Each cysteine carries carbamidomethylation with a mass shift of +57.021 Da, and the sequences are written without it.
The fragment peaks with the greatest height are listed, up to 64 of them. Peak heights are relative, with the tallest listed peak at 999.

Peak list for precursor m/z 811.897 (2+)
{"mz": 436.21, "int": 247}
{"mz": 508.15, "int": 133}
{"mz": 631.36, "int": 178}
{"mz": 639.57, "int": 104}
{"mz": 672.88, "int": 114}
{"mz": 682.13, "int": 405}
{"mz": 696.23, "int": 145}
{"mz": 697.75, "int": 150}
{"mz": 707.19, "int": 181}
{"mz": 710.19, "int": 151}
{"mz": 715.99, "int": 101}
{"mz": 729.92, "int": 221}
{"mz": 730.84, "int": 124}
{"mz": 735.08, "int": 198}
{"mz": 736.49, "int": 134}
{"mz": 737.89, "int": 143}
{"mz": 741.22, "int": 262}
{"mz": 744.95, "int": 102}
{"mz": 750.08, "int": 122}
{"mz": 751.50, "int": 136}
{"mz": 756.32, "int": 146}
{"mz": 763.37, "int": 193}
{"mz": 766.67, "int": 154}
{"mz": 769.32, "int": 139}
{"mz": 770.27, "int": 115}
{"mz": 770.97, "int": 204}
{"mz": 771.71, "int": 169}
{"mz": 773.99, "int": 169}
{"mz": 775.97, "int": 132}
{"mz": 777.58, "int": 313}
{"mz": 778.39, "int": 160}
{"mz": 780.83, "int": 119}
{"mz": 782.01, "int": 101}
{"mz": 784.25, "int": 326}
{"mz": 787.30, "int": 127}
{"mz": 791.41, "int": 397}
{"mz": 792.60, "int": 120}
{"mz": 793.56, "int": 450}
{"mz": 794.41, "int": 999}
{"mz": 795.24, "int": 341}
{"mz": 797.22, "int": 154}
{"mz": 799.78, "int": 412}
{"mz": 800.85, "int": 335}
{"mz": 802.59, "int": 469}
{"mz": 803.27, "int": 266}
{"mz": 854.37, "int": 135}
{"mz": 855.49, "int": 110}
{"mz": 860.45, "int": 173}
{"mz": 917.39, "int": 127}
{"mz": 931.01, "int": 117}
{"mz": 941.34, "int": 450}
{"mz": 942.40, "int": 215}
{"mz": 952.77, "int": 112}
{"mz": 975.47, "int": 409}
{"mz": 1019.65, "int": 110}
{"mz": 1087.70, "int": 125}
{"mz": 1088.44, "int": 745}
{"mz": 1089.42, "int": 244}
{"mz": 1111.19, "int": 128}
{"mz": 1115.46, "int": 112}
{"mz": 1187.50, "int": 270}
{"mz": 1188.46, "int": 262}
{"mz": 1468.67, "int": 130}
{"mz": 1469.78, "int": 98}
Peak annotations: 436.21 = b5, 508.15 = y4, 707.19 = y6, 735.08 = y13++, 769.32 = b8, 802.59 = parent-H2O++, 854.37 = y7, 941.34 = y8, 942.40 = y8 13C, 1088.44 = y9, 1089.42 = y9 13C, 1115.46 = b11, 1187.50 = y10, 1468.67 = y13, 1469.78 = y13 13C
Best candidate: GPPALVFSFAQMDDK
Certainty: 0.98
Modified residues: none
Monoisotopic mass: 1621.7810 Da
Share of listed intensity explained: 27%

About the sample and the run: The enzyme used for digestion was trypsin. The method of fragmentation was CID. Low-resolution MS/MS; allow 0.5 m/z on fragment masses.